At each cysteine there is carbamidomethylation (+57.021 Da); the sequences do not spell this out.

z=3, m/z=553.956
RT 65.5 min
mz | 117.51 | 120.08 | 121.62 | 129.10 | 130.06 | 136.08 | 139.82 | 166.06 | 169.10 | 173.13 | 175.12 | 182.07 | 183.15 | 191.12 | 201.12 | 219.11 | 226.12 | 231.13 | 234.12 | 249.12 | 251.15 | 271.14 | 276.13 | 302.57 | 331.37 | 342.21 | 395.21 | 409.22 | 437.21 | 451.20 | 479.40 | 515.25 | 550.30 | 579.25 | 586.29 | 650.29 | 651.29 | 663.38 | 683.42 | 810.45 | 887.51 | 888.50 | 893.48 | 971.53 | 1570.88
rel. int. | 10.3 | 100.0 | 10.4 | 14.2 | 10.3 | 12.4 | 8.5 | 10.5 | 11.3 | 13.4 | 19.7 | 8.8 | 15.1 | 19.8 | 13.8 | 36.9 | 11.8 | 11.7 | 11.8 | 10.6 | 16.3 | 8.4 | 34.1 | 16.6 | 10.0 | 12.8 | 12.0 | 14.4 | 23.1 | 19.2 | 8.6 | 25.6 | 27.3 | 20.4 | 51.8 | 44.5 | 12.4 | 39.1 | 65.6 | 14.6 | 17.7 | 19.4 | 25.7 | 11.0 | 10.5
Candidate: ADLHLLFTVAQEM(+15.99)R
Confidence in the match: 99%
Molecular formula: C73H118N20O22S
Share of listed intensity explained: 48%
Bond coverage: 8 of 13
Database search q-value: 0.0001
Protein: Pyrimidine-specific carbamoyl phosphate synthase-aspartate carbamoyl transferase (ASPBRDRAFT_28713, A0A1L9UPP6)
Protein positions: 1969-1982
Organism: Aspergillus brasiliensis
Observed mass: 1658.846 Da
Interpreted peaks: {"175.12": "y1 +R", "451.20": "y3 +EM(+15.99)", "579.25": "y4 +Q", "650.29": "y5 +A", "437.21": "b4", "219.11": "b4(2+)", "550.30": "b5 +L", "663.38": "b6 +L", "810.45": "b7 +F", "515.25": "y4-CH4SO", "409.22": "a4", "173.13": "int TV-CO", "201.12": "int TV", "249.12": "int FT", "251.15": "int LH", "120.08": "Imm-F"}

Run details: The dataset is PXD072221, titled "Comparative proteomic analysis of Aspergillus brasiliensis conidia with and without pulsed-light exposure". Species of origin: Aspergillus brasiliensis CBS 101740. Sample conditions: strain: CBS 101740; material: conidia; treatment: pulsed light; dose: 1.24 J/cm2. Peptides were generated by digestion with trypsin. Tandem mass spectra were obtained on Q Exactive HF.